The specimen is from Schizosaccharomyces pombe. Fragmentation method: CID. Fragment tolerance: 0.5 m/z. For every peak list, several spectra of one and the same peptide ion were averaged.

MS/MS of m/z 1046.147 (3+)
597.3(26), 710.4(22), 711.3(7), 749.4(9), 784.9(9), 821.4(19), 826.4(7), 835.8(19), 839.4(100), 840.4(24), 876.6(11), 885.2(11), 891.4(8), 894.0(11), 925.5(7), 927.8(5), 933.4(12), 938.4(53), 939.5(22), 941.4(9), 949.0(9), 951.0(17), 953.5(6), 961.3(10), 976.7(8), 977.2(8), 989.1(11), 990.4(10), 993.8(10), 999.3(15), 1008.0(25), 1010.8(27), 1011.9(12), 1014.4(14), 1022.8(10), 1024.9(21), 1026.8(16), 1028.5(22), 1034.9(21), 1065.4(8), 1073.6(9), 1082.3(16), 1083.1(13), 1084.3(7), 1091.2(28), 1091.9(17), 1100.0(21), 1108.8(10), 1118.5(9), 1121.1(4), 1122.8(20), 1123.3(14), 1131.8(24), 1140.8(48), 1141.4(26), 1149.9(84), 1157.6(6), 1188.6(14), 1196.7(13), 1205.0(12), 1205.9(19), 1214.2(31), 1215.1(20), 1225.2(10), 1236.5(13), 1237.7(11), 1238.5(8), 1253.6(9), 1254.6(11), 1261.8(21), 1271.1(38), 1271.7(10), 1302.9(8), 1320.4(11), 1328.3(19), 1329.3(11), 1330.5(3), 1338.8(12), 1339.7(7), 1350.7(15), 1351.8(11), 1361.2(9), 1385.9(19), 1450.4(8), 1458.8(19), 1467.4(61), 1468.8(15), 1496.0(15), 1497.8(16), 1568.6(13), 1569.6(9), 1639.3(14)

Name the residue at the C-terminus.
Lysine (K).

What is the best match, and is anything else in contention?
TAEDVNDLLHETETAM[+15.9949]NNALVEIDDYGK (99%)

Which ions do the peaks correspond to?
597.3 is y5, 710.4 is y6, 711.3 is y6 iso1, 784.9 is y14++ or b14++, 821.4 is y7-H2O, 826.4 is y15-H2O++, 839.4 is y7, 894.0 is b16++, 938.4 is y8, 939.5 is y8 iso1, 953.5 is b9-H2O, 1008.0 is b18++, 1100.0 is b20++, 1149.9 is b21++, 1196.7 is y21++, 1214.2 is b22++, 1236.5 is y11, 1328.3 is b24++, 1338.8 is b12, 1339.7 is b12 iso1, 1350.7 is y12, 1351.8 is y12 iso1, 1385.9 is b25++, 1467.4 is b26++, 1496.0 is b27++, 1497.8 is y13, 1568.6 is b14 or y14

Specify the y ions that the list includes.
y5, y6, y7, y8, y11, y12, y13 and y21.

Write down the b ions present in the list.
b12, b16, b18, b20, b21, b22, b24, b25, b26 and b27.

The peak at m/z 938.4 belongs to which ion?
m/z 938.4 represents y8, namely the last 8 residues (VEIDDYGK), charge 1+.

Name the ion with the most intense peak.
At m/z 839.4: y7, corresponding to the last 7 residues (EIDDYGK), charge 1+.